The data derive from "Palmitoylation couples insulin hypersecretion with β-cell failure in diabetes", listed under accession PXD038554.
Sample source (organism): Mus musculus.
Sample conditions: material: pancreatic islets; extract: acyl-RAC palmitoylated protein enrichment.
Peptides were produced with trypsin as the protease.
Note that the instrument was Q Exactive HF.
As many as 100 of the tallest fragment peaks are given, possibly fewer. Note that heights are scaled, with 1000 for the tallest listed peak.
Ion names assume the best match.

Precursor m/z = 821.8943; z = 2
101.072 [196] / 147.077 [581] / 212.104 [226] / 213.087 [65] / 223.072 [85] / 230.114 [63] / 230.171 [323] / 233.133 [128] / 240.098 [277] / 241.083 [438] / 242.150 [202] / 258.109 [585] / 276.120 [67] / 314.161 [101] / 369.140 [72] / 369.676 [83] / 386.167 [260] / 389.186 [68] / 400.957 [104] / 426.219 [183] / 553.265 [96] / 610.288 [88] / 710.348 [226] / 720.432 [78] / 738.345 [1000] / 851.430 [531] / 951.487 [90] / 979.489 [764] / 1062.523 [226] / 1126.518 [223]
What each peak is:
147.077,y1 +Q
276.120,y2 +E
553.265,b2 +(+229.16)-YC(+57.02)
610.288,b3 +G
738.345,b4 +Q
851.430,b5 +L
979.489,b6 +Q
1126.518,b7 +M(+15.99)
258.109,y2-H2O
386.167,y3-H2O
1062.523,b7-CH4SO
710.348,a4
242.150,internal QL
389.186,internal LQM(+15.99)
101.072,immonium Q
230.171,intact tag
Best match: (+229.16)-YC(+57.02)GQLQM(+15.99)IQEQ
How sure: 99%
Modified residues: a TMT 6/10/11-plex tag on the N-terminus, carbamidomethylation on C2 and oxidation on M7; Formula: C66[13C]4H112N17[15N]O23S2; Monoisotopic mass: 1641.7694 Da; Share of listed intensity explained: 73%; Neutral mass: 1641.774 Da; Residues the ladder does not order: Y1-C2, I8-Q9